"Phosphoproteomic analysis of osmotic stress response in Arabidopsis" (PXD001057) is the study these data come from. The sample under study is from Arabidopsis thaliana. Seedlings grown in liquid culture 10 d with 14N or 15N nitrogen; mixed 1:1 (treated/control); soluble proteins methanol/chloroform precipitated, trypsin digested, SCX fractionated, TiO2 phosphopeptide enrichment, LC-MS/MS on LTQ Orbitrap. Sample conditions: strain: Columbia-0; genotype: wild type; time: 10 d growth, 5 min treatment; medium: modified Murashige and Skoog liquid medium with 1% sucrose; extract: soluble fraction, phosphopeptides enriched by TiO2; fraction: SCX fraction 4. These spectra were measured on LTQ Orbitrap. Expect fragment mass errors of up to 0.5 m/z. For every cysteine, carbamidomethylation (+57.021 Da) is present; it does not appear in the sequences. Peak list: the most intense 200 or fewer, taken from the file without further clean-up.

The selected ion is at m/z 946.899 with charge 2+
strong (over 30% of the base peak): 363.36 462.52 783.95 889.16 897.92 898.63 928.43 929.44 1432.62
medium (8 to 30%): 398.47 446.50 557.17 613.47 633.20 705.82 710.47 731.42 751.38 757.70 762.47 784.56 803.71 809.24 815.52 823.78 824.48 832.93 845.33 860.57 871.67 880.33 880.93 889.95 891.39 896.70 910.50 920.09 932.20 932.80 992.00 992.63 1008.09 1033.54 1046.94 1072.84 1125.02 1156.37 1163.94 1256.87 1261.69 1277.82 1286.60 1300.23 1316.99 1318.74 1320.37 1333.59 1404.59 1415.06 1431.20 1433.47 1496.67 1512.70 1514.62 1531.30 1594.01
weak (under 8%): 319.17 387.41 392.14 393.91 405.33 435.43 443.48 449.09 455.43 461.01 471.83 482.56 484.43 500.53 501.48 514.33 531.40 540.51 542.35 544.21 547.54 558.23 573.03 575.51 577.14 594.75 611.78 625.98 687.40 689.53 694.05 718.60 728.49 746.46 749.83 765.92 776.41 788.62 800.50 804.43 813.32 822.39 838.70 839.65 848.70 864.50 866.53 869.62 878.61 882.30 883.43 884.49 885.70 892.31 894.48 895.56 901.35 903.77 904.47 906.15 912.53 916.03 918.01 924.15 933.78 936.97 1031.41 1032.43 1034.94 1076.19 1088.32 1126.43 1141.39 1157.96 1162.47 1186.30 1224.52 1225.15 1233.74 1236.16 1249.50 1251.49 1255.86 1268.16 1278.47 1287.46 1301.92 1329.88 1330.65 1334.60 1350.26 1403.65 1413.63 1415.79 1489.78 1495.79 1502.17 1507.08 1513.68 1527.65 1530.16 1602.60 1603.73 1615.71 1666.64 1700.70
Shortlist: {"IDYGS[Phospho]DETENNIVSTR": "99%"}
PTMs: phosphorylation on S5
Formula: C74H118N21O35P
Theoretical neutral mass: 1891.7837 Da
Cleavages seen: 9 of 15
Measured neutral mass: 1891.783 Da
Order not fixed by the main ion series: I1-S5, S14-R16
Peaks accounted for: 363.36 (y3), 462.52 (y4), 575.51 (y5), 689.53 (y6), 731.42 (b6), 762.47 (b7-H3PO4), 783.95 (y14-H3PO4 2+), 803.71 (y7), 860.57 (b7), 897.92 (parent-H3PO4 2+), 932.80 (y8), 933.78 (y8 M+1), 992.63 (b9-H3PO4), 1033.54 (y9), 1277.82 (y11), 1318.74 (b11), 1413.63 (b12-H2O), 1432.62 (b13-H3PO4), 1433.47 (b13-H3PO4 M+1), 1512.70 (b13-H2O)